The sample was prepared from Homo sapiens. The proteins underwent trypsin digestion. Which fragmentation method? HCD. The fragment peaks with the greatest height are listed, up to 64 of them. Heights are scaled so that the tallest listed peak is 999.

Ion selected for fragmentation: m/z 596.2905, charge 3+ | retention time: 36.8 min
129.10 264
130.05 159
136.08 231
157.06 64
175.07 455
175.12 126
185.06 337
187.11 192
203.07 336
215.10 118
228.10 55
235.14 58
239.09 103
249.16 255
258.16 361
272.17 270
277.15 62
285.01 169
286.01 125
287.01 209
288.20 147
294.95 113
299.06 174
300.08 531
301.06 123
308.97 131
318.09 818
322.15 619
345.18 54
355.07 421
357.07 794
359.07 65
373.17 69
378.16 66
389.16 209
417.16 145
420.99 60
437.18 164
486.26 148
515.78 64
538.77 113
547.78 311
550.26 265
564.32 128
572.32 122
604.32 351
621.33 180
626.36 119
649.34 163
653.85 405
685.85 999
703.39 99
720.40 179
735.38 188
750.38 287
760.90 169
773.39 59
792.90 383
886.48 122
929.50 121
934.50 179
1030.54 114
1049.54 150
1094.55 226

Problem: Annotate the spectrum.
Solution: y1 +R (175.12), y2 +M[Oxidation] (322.15), y3 +D (437.18), y4 +L (550.26), y5 +V (649.34), y6 +T (750.38), y9 +TDK (1094.55), y9(2+) (547.78), y10(2+) +I (604.32), y11(2+) +Y (685.85), y12(2+) +V (735.38), y13(2+) +D (792.90), b2 +DS (203.07), b3 +D (318.09), b4 +V (417.16), y2-CH4SO (258.16), y4-CH4SO (486.26), y8-CH4SO (929.50), y9-CH4SO(2+) (515.78), y9-H2O(2+) (538.77), y10-CH4SO(2+) (572.32), y11-CH4SO(2+) (653.85), y13-CH4SO(2+) (760.90), b2-H2O (185.06), b3-H2O (300.08), a2 (175.07), a4 (389.16), internal DV-CO (187.11), internal DV (215.10), internal YI-CO (249.16), internal YI (277.15), internal TDK (345.18), internal DVY (378.16), Imm-Y (136.08)

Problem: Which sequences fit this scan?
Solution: DSDVYITDKTVLDM[Oxidation]R
Match confidence: 99%

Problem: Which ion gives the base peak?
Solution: Assignment for m/z 685.85: y11(2+), i.e. the last 11 residues (YITDKTVLDMR), charge 2+.

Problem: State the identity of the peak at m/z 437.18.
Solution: It is y3 at m/z 437.18: the last 3 residues (DMR), charge 1+.

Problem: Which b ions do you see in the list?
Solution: b2, b3 and b4.